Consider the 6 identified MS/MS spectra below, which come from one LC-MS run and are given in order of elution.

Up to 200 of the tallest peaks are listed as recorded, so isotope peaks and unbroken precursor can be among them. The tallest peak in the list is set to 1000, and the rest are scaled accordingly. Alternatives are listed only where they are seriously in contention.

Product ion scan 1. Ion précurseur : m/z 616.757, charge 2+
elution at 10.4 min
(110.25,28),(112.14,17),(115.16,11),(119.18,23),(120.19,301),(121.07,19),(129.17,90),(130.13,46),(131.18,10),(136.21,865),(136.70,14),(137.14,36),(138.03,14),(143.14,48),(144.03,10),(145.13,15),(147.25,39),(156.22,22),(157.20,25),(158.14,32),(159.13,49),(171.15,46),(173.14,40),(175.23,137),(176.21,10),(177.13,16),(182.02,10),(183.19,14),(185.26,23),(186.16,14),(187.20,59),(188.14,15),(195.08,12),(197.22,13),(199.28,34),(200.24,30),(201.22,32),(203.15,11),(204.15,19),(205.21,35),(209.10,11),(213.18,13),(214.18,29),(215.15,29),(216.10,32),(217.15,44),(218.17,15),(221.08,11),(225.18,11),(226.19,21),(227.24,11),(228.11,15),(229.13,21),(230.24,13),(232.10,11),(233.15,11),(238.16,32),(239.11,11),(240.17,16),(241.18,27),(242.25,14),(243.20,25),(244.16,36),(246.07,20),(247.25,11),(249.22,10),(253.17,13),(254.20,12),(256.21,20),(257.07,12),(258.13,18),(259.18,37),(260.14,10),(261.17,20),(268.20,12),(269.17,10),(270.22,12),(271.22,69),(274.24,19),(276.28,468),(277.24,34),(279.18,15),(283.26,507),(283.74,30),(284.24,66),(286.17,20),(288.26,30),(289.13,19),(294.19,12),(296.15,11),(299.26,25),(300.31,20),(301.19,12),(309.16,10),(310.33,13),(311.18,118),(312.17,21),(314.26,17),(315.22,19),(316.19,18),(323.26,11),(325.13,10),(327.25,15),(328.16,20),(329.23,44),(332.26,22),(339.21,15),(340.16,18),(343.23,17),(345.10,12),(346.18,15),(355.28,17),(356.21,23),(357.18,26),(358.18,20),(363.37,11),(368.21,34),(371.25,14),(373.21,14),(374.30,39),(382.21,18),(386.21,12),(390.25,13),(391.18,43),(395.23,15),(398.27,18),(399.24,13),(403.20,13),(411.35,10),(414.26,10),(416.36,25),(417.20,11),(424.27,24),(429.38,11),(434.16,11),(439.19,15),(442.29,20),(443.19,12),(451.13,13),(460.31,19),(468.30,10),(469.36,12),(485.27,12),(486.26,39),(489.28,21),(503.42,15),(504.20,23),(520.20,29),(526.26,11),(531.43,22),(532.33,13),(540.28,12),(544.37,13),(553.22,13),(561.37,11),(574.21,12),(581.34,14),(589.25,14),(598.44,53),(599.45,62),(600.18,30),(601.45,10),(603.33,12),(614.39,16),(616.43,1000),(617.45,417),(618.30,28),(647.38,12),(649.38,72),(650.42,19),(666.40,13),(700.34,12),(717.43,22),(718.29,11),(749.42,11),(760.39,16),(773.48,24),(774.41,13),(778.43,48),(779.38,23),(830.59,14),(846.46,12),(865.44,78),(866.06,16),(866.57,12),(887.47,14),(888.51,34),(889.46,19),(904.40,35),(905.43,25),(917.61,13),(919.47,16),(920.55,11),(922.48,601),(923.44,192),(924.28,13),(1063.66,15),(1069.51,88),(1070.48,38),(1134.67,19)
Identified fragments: 922.48 = y8, 283.26 = a2, 276.28 = y2, 120.19 = imm F, 923.44 = y8 isotope, 175.23 = y1, 311.18 = b2, 1069.51 = y9, 865.44 = y7, 649.38 = y5, 778.43 = y6, 374.30 = y3-NH3, 1070.48 = y9 isotope, 368.21 = b3, 158.14 = y1-NH3, 157.20 = y1-H2O, 779.38 = y6 isotope, 650.42 = y5 isotope, 340.16 = a3
Best candidate: YFGSEEEDTR
ID confidence: 0.99
Alternative assignments: none in contention
Modifications: none
Bond coverage: 7 of 9
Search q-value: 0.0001
Species: Apis mellifera
Order not shown by the fragments: E6-D8

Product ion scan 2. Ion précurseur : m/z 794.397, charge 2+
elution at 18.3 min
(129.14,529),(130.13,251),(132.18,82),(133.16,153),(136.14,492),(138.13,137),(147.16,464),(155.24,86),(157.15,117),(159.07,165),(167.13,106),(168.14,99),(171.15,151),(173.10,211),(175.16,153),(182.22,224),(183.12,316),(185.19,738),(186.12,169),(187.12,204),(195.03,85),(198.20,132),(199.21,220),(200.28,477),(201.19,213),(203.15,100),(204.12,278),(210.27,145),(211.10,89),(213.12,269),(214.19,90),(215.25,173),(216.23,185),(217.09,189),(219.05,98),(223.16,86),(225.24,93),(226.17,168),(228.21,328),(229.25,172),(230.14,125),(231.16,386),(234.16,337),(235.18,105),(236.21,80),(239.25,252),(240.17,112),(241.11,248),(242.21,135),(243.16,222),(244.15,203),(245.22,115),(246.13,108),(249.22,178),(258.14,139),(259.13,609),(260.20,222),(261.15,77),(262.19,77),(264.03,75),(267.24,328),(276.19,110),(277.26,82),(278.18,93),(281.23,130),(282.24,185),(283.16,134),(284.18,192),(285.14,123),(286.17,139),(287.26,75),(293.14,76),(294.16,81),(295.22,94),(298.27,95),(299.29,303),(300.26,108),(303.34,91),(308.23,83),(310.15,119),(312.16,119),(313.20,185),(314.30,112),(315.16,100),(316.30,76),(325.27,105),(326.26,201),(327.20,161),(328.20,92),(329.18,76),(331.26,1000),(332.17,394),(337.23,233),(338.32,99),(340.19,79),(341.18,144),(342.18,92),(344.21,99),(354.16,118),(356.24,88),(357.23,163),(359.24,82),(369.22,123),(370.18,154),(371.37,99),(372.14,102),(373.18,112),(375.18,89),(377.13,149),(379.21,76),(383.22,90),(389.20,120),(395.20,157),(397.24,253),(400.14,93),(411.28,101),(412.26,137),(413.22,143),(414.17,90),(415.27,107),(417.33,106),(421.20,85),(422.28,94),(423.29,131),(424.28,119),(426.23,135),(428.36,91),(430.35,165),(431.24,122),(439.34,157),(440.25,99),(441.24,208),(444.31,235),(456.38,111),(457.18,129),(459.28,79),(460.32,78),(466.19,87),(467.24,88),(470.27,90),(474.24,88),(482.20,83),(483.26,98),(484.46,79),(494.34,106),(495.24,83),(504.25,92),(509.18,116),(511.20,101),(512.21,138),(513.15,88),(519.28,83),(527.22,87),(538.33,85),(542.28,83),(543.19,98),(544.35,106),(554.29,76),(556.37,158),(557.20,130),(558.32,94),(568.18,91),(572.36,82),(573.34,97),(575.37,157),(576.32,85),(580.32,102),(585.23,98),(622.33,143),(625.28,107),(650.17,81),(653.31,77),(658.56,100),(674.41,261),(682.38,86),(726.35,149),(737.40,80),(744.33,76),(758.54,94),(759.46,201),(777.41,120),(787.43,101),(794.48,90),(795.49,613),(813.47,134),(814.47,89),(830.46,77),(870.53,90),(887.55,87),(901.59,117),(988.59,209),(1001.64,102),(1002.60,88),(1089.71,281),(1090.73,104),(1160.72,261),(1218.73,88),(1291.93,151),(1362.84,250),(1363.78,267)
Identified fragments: 331.26 = y3, 259.13 = b2, 129.14 = y1-H2O, 147.16 = y1, 231.16 = a2, 234.16 = y2, 241.11 = b2-H2O, 441.24 = b4-H2O, 430.35 = y4, 354.16 = b3-H2O, 544.35 = y5, 372.14 = b3, 344.21 = a3, 758.54 = y7, 459.28 = b4, 830.46 = b7
Best candidate: EEISENQTLNVPSK
ID confidence: 0.90
Alternative assignments: none in contention
Modifications: none
Bond coverage: 9 of 13
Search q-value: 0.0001
Species: Apis mellifera
Order not shown by the fragments: E5-Q7, T8-L9

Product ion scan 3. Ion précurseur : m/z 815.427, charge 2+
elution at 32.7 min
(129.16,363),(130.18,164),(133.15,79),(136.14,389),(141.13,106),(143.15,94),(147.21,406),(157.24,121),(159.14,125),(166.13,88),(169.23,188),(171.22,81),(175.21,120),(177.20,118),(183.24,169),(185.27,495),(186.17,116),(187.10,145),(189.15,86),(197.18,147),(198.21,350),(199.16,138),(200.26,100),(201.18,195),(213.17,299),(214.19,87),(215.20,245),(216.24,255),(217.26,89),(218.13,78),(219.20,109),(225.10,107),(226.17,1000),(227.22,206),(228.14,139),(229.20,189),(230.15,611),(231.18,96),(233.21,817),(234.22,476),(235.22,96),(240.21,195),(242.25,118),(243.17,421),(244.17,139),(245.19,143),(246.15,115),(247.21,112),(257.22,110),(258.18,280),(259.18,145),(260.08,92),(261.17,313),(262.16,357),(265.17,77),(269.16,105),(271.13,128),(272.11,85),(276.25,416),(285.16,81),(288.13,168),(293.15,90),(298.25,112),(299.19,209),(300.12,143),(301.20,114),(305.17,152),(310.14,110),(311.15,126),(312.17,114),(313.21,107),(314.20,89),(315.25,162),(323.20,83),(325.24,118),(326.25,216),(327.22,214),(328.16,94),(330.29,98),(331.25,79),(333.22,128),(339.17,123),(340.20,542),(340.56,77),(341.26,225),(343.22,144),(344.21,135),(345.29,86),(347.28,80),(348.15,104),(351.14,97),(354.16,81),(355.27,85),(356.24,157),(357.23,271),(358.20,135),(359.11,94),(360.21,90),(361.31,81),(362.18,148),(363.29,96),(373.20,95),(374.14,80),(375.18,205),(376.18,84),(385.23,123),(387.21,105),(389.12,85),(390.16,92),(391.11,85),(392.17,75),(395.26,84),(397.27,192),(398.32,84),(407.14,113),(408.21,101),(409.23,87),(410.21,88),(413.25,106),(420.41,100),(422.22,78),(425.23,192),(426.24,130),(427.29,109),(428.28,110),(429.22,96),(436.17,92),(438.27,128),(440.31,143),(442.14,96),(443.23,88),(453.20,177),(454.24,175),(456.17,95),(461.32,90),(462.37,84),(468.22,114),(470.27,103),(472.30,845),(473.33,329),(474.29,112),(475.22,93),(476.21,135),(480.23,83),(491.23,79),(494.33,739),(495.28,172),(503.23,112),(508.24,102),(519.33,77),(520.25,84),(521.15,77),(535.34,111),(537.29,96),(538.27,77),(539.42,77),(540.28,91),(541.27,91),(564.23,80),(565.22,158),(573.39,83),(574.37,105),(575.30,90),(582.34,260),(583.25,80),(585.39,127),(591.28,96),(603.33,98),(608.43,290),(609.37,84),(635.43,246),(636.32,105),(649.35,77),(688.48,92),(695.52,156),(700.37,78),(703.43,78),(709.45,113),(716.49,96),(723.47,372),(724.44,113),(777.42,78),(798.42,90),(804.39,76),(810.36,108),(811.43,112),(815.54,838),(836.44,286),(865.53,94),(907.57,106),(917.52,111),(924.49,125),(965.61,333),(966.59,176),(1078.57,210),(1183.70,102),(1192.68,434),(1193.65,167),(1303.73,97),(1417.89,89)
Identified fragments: 494.33 = y4, 185.27 = a2, 1192.68 = y10, 147.21 = y1, 136.14 = imm Y, 723.47 = y6, 129.16 = y1-H2O, 965.61 = y8, 213.17 = b2, 608.43 = y5, 836.44 = y7, 216.24 = y2-H2O, 1078.57 = y9, 397.27 = y3, 966.59 = y8 isotope, 495.28 = y4 isotope, 1193.65 = y10 isotope, 438.27 = b4, 724.44 = y6 isotope, 535.34 = b5-NH3, 907.57 = b8, 420.41 = b4-H2O, 1303.73 = y11-NH3, 609.37 = y5 isotope, 700.37 = y12-H2O(2+), 777.42 = b7-NH3
Best candidate: VLPQNLEIDNPYSK
ID confidence: 0.99
Alternative assignments: none in contention
Modifications: none
Bond coverage: 10 of 13
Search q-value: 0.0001
Species: Apis mellifera
Order not shown by the fragments: V1-L2, P3-Q4, Y12-S13

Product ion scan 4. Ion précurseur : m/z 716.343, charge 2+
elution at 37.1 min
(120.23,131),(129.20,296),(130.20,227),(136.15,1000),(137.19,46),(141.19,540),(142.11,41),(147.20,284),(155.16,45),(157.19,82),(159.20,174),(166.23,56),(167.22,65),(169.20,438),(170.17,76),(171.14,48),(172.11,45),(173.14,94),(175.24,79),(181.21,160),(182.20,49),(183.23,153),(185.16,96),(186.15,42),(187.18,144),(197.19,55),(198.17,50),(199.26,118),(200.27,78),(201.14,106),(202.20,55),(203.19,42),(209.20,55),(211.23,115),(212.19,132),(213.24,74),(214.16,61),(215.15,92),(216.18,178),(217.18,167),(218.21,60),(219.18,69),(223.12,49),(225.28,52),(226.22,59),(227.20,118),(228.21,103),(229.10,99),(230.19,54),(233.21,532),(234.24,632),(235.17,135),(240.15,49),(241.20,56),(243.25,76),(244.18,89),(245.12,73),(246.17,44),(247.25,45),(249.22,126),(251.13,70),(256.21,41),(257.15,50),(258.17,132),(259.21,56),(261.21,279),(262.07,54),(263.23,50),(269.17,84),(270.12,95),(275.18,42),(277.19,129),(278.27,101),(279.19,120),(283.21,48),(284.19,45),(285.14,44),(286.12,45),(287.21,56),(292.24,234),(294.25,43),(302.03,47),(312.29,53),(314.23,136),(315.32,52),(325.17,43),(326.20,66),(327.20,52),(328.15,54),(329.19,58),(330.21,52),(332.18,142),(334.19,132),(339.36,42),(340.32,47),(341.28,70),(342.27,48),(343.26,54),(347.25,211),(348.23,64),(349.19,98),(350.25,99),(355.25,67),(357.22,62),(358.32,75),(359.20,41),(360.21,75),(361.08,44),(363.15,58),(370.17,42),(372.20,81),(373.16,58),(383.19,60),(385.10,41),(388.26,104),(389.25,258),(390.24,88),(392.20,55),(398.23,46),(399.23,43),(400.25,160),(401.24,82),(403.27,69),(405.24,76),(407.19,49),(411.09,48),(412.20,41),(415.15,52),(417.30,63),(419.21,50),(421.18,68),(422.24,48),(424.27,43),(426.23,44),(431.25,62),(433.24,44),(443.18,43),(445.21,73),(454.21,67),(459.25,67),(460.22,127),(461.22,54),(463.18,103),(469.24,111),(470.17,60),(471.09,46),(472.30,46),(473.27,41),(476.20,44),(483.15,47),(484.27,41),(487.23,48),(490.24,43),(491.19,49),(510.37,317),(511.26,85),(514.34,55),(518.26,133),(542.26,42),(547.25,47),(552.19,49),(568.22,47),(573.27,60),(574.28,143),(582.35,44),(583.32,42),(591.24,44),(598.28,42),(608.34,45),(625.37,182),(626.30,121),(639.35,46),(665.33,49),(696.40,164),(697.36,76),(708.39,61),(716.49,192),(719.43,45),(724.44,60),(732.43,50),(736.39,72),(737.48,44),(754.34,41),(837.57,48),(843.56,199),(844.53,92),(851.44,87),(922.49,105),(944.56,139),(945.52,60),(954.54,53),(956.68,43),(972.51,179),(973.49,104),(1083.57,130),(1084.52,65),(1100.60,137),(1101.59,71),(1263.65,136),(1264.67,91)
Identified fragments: 136.15 = imm Y, 234.24 = y2, 141.19 = a2, 169.20 = b2, 510.37 = y4, 129.20 = y1-H2O, 147.20 = y1, 347.25 = y3, 843.56 = y7, 625.37 = y5, 972.51 = y8, 216.18 = y2-H2O, 696.40 = y6, 332.18 = b3, 1100.60 = y9, 314.23 = b3-H2O, 1263.65 = y10, 120.23 = imm F, 1083.57 = y9-NH3, 460.22 = b4, 922.49 = b8, 973.49 = y8 isotope, 844.53 = y7 isotope, 1264.67 = y10 isotope, 511.26 = y4 isotope, 697.36 = y6 isotope, 736.39 = b6, 1101.59 = y9 isotope, 1084.52 = y9-NH3 isotope, 461.22 = b4 isotope, 954.54 = y8-H2O, 608.34 = y5-NH3, 737.48 = b6 isotope, 443.18 = b4-NH3
Best candidate: APYQEFADYLSK
ID confidence: 0.99
Alternative assignments: none in contention
Modifications: none
Bond coverage: 10 of 11
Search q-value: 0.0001
Species: Apis mellifera
Order not shown by the fragments: A1-P2

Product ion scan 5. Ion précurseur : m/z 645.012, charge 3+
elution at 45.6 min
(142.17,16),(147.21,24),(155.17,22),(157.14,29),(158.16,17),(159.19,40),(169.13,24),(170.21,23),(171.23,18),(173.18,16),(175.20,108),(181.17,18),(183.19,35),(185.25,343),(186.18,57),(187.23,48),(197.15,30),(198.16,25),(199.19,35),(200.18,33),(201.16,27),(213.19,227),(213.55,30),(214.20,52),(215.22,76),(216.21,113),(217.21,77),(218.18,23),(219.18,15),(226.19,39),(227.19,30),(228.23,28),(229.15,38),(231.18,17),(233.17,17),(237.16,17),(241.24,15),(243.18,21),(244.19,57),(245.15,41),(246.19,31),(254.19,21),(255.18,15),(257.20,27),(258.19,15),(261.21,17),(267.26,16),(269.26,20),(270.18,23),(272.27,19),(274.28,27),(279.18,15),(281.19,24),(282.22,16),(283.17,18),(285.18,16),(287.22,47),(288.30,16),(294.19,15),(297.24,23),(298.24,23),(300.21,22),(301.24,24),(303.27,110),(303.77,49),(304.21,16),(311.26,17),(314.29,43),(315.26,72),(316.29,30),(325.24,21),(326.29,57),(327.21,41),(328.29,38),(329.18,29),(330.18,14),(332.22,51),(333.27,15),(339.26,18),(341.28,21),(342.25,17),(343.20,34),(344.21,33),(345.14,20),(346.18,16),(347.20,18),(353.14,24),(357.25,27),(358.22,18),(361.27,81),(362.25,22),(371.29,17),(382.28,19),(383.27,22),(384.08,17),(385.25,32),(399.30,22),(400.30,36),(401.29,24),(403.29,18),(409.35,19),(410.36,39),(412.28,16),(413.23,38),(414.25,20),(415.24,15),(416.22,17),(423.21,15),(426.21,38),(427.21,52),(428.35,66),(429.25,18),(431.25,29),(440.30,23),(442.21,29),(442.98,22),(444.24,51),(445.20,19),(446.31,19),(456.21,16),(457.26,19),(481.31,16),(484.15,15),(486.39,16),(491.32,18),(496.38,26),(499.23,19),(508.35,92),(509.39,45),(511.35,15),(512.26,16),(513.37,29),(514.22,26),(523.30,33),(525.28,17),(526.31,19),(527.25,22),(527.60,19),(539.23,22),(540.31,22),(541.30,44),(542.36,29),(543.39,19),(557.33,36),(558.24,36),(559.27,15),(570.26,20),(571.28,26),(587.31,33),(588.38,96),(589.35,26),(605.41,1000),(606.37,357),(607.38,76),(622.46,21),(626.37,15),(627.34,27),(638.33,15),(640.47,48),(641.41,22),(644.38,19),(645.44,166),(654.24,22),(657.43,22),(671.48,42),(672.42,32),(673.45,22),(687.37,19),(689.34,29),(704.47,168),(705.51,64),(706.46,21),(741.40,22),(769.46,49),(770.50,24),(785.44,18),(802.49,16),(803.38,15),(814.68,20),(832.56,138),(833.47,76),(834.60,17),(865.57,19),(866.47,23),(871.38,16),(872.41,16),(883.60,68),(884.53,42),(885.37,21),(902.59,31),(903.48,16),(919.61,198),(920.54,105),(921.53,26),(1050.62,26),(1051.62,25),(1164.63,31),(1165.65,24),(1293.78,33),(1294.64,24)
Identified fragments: 605.41 = y5, 606.37 = y5 isotope, 185.25 = a2, 213.19 = b2, 919.61 = y8, 704.47 = y6, 832.56 = y7, 303.27 = y5(2+), 175.20 = y1, 920.54 = y8 isotope, 588.38 = y5-NH3, 508.35 = y4, 361.27 = y3, 833.47 = y7 isotope, 883.60 = b9, 705.51 = y6 isotope, 326.29 = b3, 769.46 = b8, 640.47 = b7, 541.30 = b6, 884.53 = b9 isotope, 1293.78 = y11, 1164.63 = y10, 274.28 = y2, 589.35 = y5-NH3 isotope, 1050.62 = y9, 1165.65 = y10 isotope, 1294.64 = y11 isotope, 770.50 = b8 isotope, 641.41 = b7 isotope, 362.25 = y3 isotope, 622.46 = b7-H2O
Best candidate: IVLTGGVENMSQVPFSVR
ID confidence: 0.99
Alternative assignments: none in contention
Modifications: none
Bond coverage: 14 of 17
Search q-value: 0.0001
Species: Apis mellifera
Order not shown by the fragments: I1-V2, T4-G6

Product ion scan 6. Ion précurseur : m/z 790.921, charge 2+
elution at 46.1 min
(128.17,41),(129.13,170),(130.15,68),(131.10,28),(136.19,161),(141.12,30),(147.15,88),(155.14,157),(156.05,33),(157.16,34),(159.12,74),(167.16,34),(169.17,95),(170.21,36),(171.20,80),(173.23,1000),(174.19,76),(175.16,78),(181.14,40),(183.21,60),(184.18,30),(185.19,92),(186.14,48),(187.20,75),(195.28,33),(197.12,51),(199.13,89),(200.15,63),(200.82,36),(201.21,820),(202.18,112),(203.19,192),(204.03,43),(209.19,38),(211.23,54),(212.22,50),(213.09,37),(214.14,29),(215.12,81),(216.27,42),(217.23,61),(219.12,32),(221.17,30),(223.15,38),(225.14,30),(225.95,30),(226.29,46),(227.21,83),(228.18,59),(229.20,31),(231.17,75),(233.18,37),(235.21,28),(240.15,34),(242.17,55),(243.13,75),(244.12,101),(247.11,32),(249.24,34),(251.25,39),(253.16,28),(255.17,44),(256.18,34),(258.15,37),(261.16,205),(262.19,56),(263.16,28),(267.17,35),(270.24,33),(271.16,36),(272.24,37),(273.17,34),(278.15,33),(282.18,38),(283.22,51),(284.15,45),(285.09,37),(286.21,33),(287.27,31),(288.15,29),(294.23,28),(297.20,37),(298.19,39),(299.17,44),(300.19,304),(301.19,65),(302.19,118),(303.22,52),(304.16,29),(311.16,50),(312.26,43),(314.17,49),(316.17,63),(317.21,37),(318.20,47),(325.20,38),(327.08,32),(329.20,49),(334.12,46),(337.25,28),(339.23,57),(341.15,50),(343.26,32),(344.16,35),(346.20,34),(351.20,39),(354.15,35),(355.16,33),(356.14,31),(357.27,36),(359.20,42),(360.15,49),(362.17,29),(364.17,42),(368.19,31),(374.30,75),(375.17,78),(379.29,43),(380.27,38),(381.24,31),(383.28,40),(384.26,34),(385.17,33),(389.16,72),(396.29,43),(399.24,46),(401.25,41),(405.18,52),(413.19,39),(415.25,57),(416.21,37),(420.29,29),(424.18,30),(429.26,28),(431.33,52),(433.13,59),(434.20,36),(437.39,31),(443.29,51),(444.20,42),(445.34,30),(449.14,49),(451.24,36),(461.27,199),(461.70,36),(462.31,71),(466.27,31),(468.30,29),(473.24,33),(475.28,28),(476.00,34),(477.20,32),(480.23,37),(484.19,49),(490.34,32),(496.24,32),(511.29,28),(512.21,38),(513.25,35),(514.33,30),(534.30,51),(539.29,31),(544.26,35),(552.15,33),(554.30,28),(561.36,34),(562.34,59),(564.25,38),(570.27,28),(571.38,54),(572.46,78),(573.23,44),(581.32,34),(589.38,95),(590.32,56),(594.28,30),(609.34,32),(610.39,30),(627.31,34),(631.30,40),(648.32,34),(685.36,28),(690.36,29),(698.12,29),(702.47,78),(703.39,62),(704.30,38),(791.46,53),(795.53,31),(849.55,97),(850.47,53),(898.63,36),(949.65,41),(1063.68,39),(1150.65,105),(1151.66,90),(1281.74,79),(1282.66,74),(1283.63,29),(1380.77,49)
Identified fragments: 173.23 = a2, 201.21 = b2, 300.19 = b3, 261.16 = y2, 461.27 = y4, 129.13 = y1-H2O, 1150.65 = y10, 244.12 = y2-NH3, 849.55 = y7, 589.38 = y5, 1151.66 = y10 isotope, 147.15 = y1, 1281.74 = y11, 702.47 = y6, 374.30 = y3, 1282.66 = y11 isotope, 571.38 = y5-H2O, 850.47 = y7 isotope, 431.33 = b4, 1380.77 = y12, 282.18 = b3-H2O, 272.24 = a3, 490.34 = a5
Best candidate: TVVMSDVFLQSLNK
ID confidence: 0.99
Alternative assignments: none in contention
Modifications: none
Bond coverage: 10 of 13
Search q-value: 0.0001
Species: Apis mellifera
Order not shown by the fragments: T1-V2, S5-V7

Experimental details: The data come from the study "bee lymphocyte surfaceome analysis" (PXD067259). The sample derives from Apis mellifera. The study maps the cell surface proteome (surfaceome) of honey bee hemocytes to catalogue proteins that mediate immune cell interactions. Hemocytes were shaved with trypsin to release surface peptides, which were analysed by shotgun proteomics alongside transcriptomics. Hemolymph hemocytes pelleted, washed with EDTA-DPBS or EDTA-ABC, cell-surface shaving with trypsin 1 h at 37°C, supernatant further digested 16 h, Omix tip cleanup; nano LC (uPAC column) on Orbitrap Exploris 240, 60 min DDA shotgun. Sample details: material: hemocytes; extract: cell-surface tryptic shaving peptides. The protein sample was treated with trypsin for digestion. MS instrument: Orbitrap Exploris 240 | fragmentation: HCD. Fragment tolerance: 0.5 m/z.